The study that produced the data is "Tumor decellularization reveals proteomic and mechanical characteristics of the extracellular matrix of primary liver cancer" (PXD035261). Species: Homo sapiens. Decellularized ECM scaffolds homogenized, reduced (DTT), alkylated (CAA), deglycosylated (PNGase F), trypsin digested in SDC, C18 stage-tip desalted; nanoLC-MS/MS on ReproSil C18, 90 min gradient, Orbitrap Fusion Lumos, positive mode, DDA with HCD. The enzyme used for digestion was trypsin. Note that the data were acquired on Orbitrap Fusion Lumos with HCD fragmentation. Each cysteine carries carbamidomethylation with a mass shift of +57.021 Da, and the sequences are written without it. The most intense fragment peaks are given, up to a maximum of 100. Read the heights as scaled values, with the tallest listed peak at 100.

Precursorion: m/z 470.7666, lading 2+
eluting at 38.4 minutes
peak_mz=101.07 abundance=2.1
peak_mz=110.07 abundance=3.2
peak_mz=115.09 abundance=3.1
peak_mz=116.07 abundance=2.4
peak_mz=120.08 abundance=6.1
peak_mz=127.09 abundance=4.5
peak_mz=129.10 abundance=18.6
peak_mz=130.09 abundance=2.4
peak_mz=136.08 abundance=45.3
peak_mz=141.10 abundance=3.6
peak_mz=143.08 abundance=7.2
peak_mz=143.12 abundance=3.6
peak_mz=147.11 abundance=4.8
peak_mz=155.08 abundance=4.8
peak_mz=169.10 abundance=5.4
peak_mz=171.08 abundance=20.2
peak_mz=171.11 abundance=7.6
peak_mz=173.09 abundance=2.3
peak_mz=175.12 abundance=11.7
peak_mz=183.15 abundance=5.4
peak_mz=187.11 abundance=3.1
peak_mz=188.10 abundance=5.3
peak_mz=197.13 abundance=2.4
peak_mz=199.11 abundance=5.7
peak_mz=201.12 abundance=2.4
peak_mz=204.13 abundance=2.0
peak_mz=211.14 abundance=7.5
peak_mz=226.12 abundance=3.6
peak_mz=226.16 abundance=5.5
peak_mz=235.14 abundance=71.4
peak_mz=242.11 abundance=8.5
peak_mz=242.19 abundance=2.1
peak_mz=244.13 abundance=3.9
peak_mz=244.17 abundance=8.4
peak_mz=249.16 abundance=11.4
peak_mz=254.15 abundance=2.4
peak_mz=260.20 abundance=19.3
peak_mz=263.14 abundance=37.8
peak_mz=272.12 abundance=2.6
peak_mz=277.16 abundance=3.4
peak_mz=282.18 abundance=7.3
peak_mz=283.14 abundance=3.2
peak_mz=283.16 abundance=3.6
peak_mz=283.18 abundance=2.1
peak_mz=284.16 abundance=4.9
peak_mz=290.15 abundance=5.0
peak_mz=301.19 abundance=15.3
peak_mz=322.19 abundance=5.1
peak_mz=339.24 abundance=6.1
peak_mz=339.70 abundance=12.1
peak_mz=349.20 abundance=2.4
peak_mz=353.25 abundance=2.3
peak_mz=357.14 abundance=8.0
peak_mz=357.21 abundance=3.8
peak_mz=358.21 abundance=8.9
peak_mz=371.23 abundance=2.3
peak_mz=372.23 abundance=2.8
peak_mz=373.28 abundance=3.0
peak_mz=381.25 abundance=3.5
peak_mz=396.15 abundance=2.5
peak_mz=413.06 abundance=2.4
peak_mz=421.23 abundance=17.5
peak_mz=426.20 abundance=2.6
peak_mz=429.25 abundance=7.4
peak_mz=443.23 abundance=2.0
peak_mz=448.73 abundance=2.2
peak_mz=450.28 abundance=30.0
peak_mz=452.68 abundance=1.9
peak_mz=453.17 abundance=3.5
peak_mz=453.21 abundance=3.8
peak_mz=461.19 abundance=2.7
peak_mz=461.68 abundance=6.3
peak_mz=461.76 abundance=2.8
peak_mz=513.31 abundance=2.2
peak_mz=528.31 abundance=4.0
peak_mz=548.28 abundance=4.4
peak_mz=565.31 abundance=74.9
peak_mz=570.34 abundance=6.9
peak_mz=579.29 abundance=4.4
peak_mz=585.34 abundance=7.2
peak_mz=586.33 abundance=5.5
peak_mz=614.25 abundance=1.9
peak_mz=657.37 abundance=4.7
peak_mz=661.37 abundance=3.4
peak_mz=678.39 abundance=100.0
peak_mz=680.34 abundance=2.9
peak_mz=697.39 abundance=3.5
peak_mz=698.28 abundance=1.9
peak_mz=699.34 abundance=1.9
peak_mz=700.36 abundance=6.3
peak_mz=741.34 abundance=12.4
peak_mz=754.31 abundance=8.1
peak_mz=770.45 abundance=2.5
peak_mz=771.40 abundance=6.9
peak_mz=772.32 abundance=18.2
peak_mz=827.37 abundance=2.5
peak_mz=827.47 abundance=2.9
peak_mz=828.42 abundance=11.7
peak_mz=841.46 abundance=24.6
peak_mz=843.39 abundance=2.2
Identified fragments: imm(F) 120.08, imm(Y) 136.08, y1 175.12, a2 235.14, int(N[Deamidated]K) 244.13, int(YL-CO) 249.16, b2 263.14, int(YL) 277.16, y4++ 283.16, y2 322.19, y5++ 339.70, int(LN[Deamidated]K) 357.21, b3-H2O 358.21, y6++ 421.23, y3 450.28, precursor-H2O++ 461.76, y4-NH3 548.28, y4 565.31, y5-NH3 661.37, y5 678.39, y6 841.46
Best hit: VYLN[Deamidated]KFR (confidence 0.99)
Modifications: deamidation on N4 | Formula: C45H69N11O11 | Precursor error: +0.9 ppm | Explained intensity: 54% | Cleavages seen: 6 of 6 | Residues the ladder does not order: none